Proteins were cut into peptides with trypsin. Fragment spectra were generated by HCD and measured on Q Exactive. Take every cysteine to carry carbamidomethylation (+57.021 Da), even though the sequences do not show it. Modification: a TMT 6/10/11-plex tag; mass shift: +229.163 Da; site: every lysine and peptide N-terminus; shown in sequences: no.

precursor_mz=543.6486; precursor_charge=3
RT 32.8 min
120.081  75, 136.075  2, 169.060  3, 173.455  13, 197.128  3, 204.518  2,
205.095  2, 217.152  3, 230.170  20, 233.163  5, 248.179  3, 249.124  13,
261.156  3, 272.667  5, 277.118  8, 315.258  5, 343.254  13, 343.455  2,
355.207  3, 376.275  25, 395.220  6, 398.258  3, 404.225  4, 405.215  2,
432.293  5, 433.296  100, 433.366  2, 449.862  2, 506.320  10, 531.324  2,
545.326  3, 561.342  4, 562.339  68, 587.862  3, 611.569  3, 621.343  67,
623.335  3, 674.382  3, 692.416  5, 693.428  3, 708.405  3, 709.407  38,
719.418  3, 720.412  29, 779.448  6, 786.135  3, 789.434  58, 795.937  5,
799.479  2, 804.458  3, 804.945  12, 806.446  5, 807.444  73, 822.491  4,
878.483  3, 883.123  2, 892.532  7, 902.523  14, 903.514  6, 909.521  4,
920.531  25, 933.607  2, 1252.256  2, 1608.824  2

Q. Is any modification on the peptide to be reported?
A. None.

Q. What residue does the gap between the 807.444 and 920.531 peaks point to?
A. Measured gap 113.087 versus residue mass 113.084: a match to leucine or isoleucine (L/I).

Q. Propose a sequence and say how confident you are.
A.
1. LYDVSLFEGK	99%

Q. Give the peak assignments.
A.
376.28 y1+
433.30 y2+
217.15 y2++
562.34 y3+
709.41 y4+
355.21 y4++
822.49 y5+
909.52 y6+
343.25 b1+
506.32 b2+
621.34 b3+
720.41 b4+
807.44 b5+
920.53 b6+
272.67 y3-H2O++
789.43 b5-H2O+
902.52 b6-H2O+
315.26 a1+
692.42 a4+
779.45 a5+
892.53 a6+
249.12 internal FE-CO
277.12 internal FE
120.08 imm. F
136.08 imm. Y
230.17 tag ion

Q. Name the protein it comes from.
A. Phosphatidylinositol 3,4,5-trisphosphate 3-phosphatase and protein-tyrosine-phosphatase PTEN2A (PTEN2A, Q9LT75), residues 214 to 223 (shared; other genes: 1).

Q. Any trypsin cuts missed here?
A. Missed sites: 0.